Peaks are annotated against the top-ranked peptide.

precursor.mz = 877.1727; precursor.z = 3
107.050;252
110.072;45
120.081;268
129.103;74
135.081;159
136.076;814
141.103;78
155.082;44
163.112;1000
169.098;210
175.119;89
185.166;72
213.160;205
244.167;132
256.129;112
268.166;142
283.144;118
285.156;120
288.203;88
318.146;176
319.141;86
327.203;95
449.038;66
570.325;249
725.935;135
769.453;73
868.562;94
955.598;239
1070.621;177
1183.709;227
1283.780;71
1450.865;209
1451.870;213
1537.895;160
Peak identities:
  175.119 y1
  288.203 y2
  868.562 y7
  955.598 y8
  1070.621 y9
  1183.709 y10
  1450.865 y13
  725.935 y13²⁺
  1537.895 y14
  769.453 y14²⁺
  155.082 b2-H2O
  318.146 b3-H2O
  141.103 int(PA-CO)
  169.098 int(PA)
  185.166 int(IV-CO)
  213.160 int(IV)
  256.129 int(SPA)
  268.166 int(PAV)
  285.156 int(GNI)
  319.141 int(FGN)
  327.203 int(NIV)
  120.081 imm F
  136.076 imm Y
  1451.870 y13+i
Candidate: ATYFGNIVLLSPAVIDSPLKLELR
Confidence: probable, 90%
Runners-up: nothing close
Chemical formula: C123H201N29O34
Cleavages seen: 8 of 23
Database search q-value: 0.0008
Protein: Phospholipid transfer protein (PLTP, F7CR03)
Position in protein: 356-379
Taxon: Equus caballus

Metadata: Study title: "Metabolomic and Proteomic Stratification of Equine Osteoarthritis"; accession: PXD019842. Sample organism: Equus caballus. Enzymatic digestion was performed using trypsin. Note that the instrument was Q Exactive.